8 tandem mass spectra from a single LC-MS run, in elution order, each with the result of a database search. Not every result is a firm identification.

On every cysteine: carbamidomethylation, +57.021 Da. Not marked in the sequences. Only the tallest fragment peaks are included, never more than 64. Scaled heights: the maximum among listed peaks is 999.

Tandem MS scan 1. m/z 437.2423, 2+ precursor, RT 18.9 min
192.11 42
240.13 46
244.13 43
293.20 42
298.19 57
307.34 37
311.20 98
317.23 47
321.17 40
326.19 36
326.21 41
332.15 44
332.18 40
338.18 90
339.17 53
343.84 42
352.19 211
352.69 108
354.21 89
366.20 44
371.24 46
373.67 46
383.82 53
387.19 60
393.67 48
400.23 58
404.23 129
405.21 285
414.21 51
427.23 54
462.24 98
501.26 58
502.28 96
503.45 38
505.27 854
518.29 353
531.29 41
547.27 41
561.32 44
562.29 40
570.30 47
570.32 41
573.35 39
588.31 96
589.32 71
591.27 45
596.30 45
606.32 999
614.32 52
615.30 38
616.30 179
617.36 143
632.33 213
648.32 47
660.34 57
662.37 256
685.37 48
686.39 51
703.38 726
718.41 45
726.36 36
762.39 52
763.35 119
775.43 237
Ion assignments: 404.23 [y3], 505.27 [y4], 606.32 [y5], 703.38 [y6], 352.19 [y6²⁺], 588.31 [y5-H2O], 685.37 [y6-H2O]
First choice: GLPTTTQR
Match confidence: medium
Observed mass: 872.470 Da

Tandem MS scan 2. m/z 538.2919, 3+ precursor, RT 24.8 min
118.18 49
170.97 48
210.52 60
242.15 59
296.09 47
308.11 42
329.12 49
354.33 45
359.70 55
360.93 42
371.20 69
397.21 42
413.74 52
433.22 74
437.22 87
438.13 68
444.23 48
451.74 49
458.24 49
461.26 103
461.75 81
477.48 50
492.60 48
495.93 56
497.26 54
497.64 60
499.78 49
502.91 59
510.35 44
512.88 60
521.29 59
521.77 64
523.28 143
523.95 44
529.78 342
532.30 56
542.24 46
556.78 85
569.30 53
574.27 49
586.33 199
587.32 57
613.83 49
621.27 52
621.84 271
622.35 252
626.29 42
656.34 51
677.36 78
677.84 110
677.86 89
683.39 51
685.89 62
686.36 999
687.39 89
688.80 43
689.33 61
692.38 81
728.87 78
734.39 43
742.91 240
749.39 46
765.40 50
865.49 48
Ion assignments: -
First choice: unknown
Observed mass: 1611.854 Da

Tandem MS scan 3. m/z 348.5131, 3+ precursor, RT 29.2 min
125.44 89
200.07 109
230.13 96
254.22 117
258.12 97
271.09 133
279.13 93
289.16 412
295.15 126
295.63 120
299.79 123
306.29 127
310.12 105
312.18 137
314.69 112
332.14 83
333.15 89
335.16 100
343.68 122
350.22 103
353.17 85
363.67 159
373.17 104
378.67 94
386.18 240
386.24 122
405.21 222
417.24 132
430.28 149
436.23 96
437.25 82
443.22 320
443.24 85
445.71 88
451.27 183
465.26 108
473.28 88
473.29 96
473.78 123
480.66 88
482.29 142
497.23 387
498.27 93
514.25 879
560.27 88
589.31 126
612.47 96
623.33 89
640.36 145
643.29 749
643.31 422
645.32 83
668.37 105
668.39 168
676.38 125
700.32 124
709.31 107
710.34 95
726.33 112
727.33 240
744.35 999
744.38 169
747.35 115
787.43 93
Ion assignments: 312.18 [y2], 443.22 [y3], 514.25 [y4], 643.29 [y5], 744.35 [y6], 295.15 [y2-NH3], 497.23 [y4-NH3], 726.33 [y6-H2O], 727.33 [y6-NH3], 363.67 [y6-H2O²⁺]
First choice: VSITEAMHR
Match confidence: fairly high
Monoisotopic mass: 1042.5230 Da
Error: -5.3 ppm
Bond coverage: 5 of 8
Protein match: Plectin (PLEC, Q15149)
Organism: Homo sapiens
Observed mass: 1042.517 Da

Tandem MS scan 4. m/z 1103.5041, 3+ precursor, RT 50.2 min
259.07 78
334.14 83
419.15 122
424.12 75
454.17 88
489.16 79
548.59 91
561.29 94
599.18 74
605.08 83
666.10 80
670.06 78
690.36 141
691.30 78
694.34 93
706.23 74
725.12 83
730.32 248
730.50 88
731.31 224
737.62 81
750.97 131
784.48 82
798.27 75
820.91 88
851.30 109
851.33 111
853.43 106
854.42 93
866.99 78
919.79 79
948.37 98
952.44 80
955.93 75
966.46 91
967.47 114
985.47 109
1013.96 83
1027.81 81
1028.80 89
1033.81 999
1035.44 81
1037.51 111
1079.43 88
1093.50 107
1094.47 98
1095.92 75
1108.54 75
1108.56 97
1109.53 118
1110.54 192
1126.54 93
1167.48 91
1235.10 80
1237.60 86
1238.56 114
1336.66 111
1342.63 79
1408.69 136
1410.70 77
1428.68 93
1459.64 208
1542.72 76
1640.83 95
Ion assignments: -
First choice: no peptide assigned
Observed mass: 3307.490 Da

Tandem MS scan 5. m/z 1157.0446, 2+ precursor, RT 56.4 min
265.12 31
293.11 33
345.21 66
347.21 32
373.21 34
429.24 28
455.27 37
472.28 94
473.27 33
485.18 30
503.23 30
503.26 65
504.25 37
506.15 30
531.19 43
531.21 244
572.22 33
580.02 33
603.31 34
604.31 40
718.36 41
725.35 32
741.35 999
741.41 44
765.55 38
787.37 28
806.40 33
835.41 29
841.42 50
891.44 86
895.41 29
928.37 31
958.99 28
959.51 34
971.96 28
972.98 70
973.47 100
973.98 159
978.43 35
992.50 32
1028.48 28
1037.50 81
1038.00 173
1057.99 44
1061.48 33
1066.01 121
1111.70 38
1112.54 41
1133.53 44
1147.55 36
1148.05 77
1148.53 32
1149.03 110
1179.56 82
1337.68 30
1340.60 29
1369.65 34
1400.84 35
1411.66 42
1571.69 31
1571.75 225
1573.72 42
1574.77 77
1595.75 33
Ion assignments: -
First choice: not identified
Observed mass: 2312.075 Da

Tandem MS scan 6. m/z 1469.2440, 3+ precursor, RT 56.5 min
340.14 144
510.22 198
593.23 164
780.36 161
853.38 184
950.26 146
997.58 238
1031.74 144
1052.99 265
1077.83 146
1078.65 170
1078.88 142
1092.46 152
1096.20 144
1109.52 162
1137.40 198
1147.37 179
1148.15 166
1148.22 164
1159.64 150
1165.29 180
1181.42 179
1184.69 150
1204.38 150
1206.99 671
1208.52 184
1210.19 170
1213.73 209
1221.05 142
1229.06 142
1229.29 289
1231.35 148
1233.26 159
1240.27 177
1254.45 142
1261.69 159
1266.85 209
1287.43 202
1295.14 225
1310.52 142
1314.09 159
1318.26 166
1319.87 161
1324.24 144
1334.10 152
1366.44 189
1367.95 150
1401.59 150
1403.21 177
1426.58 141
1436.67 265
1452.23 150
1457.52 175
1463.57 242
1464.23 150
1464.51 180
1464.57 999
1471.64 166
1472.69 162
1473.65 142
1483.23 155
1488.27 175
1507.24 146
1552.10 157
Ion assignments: -
First choice: not identified
Observed mass: 4404.710 Da

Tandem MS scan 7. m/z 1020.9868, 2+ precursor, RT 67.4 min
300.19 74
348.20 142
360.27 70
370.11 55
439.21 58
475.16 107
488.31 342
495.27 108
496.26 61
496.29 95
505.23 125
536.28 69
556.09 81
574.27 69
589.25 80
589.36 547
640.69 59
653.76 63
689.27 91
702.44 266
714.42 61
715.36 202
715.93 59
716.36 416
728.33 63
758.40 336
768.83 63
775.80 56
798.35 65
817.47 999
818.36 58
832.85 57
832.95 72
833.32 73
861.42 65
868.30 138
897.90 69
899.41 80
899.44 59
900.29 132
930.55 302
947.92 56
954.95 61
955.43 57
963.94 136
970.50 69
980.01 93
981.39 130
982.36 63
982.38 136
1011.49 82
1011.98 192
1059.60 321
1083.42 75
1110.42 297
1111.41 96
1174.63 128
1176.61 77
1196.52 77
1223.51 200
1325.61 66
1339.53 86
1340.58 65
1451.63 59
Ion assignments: 1059.60 [y9], 1174.63 [y10], 982.38 [b8], 1451.63 [b12], 1011.98 [prec-H2O²⁺]
First choice: QFPEDYSDQEVLQTLTK
Match confidence: medium
Observed mass: 2039.959 Da

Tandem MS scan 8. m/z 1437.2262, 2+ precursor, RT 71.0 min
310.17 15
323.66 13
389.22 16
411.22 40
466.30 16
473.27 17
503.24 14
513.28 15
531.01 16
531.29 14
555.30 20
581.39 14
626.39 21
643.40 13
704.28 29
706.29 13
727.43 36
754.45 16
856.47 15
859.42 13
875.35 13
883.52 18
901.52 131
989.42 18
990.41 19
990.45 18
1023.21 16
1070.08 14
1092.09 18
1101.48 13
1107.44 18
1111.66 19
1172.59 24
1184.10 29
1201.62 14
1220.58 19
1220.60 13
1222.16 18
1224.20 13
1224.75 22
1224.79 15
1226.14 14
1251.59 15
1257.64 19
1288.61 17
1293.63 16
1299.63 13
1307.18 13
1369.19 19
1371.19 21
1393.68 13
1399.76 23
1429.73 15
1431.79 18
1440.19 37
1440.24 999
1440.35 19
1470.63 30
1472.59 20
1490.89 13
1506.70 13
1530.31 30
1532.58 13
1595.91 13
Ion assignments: -
First choice: unassigned
Observed mass: 2872.438 Da

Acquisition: Species of origin: Homo sapiens. Conditions of this sample: strain: FreeStyle 293-F; material: cells; treatment: biotinylated GCGR antagonist; dose: 1 µM; time: 10 min. Proteins were proteolysed with trypsin.